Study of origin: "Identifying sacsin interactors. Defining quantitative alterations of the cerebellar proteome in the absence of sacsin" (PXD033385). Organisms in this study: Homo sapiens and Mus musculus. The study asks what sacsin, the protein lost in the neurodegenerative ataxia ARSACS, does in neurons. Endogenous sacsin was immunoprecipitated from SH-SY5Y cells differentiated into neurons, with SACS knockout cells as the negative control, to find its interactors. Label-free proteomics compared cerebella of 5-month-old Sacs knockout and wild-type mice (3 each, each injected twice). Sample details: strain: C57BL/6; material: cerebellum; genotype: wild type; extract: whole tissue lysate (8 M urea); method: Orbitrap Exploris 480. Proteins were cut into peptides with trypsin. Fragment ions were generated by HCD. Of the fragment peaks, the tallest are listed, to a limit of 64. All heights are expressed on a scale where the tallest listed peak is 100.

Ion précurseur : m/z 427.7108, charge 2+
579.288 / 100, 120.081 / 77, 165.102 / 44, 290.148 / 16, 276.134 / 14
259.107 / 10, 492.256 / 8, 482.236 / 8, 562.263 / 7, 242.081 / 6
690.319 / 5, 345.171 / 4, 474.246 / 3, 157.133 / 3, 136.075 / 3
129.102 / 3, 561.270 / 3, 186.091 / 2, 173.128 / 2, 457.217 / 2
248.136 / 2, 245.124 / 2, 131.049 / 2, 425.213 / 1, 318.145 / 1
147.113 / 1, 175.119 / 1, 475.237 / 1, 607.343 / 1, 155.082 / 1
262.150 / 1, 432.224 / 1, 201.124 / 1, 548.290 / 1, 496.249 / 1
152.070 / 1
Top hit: FQPGYRS (prob. 0.90)
Mods: none; Formula: C39H55N11O11; Calculated monoisotopic mass: 853.4083 Da; Precursor mass error: -1.4 ppm; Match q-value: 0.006; Measured neutral mass: 853.407 Da; Order taken from the database: F1-Q2, R6-S7
Peak labels: immonium F 120.081, immonium Y 136.075, PG internal 155.082, y2-NH3 245.124, a2 248.136, b2-NH3 259.107, y2 262.150, b2 276.134, y5²⁺ 290.148, PGY internal 318.145, y6-H2O²⁺ 345.171, y3 425.213, PGYR internal 474.246, y4 482.236, y5-NH3 562.263, y5 579.288, y6-NH3 690.319